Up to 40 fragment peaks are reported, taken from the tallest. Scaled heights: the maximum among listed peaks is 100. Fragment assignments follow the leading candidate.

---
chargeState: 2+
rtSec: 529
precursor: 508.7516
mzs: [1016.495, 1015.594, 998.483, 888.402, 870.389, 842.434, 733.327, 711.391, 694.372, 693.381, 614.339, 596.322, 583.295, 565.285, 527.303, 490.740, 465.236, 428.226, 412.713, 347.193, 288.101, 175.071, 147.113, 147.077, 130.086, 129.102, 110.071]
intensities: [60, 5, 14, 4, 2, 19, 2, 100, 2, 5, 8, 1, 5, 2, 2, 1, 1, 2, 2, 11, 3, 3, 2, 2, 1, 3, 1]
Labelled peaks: 711.391 [y6] | 1016.495 [precursor] | 842.434 [y7] | 347.193 [y6-H2O²⁺] | 614.339 [y5] | 693.381 [y6-H2O] | 288.101 [b3-H2O] | 129.102 [y1-H2O] | 175.071 [b2] | 870.389 [b8] | 147.077 [a2] | 412.713 [y7-H2O²⁺] | 147.113 [y1] | 565.285 [internal PSSRH] | 428.226 [internal PSSR] | 733.327 [b7] | 527.303 [y4] | 465.236 [y8²⁺] | 130.086 [y1-NH3] | 596.322 [y5-H2O] | 110.071 [imm. H]
ID: SSMPSSRHK
Conf.: 99%
Matched intensity: 88%
Bond coverage: 7 of 8
Source protein: AF4/FMR2 family member 4 (AFF4, Q9UHB7)
Protein positions: 594-602
Organism: Homo sapiens
Neutral mass: 1015.489 Da

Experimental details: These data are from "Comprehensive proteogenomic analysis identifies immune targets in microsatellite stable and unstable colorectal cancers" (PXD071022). Biological source: Homo sapiens. Recorded for this sample: material: primary tumor tissue (colon); clinical group: gastrointestinal stromal tumor; extract: HLA class I peptides (W6/32 immunoprecipitation). Sample preparation did not include digestion with a protease. Instrument | Orbitrap Ascend.